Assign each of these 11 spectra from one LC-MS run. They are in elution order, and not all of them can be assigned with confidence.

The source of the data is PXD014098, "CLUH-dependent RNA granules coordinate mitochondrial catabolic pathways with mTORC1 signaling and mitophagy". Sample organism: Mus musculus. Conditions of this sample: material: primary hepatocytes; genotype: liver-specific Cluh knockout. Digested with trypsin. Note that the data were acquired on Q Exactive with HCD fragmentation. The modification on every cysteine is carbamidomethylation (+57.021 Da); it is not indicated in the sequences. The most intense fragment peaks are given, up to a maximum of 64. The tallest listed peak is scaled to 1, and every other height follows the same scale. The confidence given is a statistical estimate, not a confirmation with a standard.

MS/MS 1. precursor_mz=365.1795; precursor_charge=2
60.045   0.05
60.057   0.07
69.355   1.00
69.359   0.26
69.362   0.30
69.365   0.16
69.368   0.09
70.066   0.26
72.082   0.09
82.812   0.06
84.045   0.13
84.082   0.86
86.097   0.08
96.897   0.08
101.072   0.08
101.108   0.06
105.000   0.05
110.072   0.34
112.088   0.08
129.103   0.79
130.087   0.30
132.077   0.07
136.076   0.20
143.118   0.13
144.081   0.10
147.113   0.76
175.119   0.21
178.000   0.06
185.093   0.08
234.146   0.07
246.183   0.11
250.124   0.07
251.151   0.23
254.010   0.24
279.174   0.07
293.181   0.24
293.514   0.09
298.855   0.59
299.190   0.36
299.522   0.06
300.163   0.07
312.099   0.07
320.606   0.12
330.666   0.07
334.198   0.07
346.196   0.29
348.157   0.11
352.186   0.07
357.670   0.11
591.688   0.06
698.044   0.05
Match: no reliable match
Observed mass: 728.344 Da

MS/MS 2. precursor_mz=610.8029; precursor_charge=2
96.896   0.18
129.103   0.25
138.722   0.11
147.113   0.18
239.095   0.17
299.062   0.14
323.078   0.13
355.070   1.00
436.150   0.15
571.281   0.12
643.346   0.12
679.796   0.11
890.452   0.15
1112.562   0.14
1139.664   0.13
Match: no confident match
Observed mass: 1219.591 Da

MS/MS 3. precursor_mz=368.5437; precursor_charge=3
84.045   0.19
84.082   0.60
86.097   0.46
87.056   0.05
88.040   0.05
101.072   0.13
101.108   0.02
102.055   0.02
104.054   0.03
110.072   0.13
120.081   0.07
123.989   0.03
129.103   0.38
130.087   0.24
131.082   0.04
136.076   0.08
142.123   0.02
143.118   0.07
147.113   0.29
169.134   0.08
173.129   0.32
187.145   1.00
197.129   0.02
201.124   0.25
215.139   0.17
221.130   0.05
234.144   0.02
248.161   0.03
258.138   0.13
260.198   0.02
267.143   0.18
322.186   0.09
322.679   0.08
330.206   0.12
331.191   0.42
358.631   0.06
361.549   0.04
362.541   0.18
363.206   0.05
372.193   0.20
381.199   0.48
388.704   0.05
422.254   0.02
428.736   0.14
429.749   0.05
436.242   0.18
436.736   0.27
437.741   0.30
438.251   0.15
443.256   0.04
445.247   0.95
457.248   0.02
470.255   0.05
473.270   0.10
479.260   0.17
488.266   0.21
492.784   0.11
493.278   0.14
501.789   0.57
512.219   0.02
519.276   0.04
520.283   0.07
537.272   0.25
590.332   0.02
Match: unidentified
Observed mass: 1102.609 Da

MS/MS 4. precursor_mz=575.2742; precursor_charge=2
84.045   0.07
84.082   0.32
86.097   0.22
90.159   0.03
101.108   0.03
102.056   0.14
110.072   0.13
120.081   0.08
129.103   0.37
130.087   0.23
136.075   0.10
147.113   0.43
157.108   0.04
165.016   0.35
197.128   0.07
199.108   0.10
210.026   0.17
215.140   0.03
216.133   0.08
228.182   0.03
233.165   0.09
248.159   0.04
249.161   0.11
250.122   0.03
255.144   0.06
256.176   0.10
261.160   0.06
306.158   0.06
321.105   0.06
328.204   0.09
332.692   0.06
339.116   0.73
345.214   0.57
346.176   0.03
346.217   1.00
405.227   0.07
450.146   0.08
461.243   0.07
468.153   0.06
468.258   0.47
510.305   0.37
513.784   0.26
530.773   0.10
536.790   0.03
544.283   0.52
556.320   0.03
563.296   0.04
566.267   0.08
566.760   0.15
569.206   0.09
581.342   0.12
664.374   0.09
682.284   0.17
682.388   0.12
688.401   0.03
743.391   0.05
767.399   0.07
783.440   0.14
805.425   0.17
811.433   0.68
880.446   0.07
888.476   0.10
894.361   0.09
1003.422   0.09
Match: unknown
Observed mass: 1148.534 Da

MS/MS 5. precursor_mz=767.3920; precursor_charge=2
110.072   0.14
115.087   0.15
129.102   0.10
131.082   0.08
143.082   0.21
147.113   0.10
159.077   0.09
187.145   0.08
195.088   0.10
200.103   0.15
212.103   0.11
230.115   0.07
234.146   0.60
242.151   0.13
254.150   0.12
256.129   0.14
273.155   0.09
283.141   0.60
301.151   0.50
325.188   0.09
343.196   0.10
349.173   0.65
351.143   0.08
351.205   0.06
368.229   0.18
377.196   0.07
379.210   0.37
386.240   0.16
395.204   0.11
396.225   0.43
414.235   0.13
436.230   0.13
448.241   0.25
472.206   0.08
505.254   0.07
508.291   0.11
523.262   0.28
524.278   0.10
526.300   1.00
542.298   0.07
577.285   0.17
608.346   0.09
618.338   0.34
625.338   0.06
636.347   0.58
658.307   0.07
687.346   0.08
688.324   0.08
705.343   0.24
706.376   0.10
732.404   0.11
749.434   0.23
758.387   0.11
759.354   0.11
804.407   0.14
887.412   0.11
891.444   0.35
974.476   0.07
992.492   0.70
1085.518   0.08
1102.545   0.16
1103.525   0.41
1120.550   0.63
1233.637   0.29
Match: TPGTGKTDDAKVSEK 35%
Observed mass: 1532.769 Da
Interpreted peaks:
ion	m/z
y1-H2O	129.102
y1	147.113
b3	256.129
b6	542.298
b7-H2O	625.338
precursor-H2O++	758.387
y8	891.444
y9-H2O	974.476
y9	992.492

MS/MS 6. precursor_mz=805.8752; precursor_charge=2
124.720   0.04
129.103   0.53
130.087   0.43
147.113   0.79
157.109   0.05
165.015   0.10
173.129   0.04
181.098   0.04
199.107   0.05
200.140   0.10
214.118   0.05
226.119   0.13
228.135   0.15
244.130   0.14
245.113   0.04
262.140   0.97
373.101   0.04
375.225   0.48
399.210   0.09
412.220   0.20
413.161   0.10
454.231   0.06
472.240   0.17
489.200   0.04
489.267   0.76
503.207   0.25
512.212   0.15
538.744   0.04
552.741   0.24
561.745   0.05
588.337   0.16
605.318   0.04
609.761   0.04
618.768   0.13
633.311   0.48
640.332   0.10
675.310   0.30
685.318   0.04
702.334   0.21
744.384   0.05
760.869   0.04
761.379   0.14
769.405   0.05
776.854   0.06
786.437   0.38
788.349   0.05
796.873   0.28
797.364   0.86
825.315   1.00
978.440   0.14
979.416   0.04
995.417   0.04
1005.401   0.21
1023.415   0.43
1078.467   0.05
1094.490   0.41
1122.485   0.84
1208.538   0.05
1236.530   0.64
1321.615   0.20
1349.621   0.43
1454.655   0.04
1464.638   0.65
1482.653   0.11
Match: unknown
Observed mass: 1609.736 Da

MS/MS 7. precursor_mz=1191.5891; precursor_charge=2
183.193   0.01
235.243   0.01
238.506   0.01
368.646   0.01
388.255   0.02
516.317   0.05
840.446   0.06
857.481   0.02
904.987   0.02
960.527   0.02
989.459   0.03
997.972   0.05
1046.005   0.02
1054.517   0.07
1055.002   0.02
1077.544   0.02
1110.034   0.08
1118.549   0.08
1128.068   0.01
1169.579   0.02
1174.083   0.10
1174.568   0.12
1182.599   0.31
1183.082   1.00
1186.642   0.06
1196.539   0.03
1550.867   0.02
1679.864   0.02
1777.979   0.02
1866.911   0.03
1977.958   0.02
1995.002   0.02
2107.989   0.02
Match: not identified
Observed mass: 2381.164 Da

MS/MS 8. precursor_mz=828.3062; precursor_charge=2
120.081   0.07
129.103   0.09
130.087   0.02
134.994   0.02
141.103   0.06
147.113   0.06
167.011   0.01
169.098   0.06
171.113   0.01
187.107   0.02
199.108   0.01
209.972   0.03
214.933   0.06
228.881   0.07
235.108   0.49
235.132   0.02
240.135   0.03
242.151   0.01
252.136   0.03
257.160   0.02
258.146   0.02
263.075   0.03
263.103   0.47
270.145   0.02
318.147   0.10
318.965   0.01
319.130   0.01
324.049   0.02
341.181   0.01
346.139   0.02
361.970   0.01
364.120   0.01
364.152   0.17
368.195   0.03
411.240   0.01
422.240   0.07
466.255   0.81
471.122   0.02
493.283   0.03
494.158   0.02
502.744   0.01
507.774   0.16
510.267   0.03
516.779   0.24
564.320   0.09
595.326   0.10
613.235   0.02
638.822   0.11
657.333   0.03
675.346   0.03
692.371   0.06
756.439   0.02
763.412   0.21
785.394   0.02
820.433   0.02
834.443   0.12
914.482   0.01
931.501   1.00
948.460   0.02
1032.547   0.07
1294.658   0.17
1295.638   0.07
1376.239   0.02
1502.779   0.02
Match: no peptide assigned
Observed mass: 1654.598 Da

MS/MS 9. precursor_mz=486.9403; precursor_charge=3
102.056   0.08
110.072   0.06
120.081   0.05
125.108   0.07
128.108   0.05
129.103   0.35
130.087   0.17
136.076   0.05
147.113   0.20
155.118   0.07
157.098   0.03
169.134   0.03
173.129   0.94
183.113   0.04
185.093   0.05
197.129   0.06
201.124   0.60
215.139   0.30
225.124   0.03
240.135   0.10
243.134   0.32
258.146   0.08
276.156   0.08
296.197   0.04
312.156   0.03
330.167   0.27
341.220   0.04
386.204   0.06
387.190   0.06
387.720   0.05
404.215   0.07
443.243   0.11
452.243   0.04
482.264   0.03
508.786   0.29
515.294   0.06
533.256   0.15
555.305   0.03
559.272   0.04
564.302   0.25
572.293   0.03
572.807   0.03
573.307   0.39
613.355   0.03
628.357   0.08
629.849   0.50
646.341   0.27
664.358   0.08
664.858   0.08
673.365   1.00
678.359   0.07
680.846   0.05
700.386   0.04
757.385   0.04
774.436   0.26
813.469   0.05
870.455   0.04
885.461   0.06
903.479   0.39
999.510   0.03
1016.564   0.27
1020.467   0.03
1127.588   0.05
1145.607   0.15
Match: LSELNQKWEALK 65%
Observed mass: 1457.799 Da
Interpreted peaks:
ion	m/z
immonium E	102.056
y1-H2O	129.103
y1-NH3	130.087
y1	147.113
a2	173.129
b2-H2O	183.113
b2	201.124
EL-CO internal	215.139
EL-H2O internal	225.124
EL internal	243.134
b3-H2O	312.156
b3	330.167
b4	443.243
y8++	508.786
y5-H2O	628.357
y10++	629.849
y11-H2O++	664.358
y11-NH3++	664.858
y11++	673.365
y6	774.436
b8	999.510
y8	1016.564

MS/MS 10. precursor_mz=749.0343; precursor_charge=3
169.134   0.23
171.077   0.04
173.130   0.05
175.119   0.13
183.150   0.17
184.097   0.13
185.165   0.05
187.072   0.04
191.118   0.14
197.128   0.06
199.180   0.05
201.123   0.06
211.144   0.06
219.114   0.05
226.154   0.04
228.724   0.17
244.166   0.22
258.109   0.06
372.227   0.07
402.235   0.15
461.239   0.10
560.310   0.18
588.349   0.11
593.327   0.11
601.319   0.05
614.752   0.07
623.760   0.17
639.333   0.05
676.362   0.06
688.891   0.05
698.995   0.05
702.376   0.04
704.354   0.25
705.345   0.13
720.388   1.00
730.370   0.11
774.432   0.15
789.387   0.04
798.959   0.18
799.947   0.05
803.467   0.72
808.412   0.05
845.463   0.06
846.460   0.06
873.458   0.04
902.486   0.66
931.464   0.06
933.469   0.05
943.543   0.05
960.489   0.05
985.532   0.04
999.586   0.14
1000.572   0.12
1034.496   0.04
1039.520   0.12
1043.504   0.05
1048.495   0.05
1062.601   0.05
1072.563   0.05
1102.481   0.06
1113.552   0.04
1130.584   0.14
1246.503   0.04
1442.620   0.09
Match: no confident match
Observed mass: 2244.081 Da

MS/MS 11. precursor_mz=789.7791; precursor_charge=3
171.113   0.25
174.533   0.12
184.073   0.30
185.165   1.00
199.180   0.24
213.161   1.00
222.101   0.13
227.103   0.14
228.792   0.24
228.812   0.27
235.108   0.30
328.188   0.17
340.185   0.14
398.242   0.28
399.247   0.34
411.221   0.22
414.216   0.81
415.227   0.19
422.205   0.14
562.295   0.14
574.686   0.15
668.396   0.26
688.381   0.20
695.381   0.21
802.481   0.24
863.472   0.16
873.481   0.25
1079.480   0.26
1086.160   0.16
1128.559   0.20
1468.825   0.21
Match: unknown
Observed mass: 2366.315 Da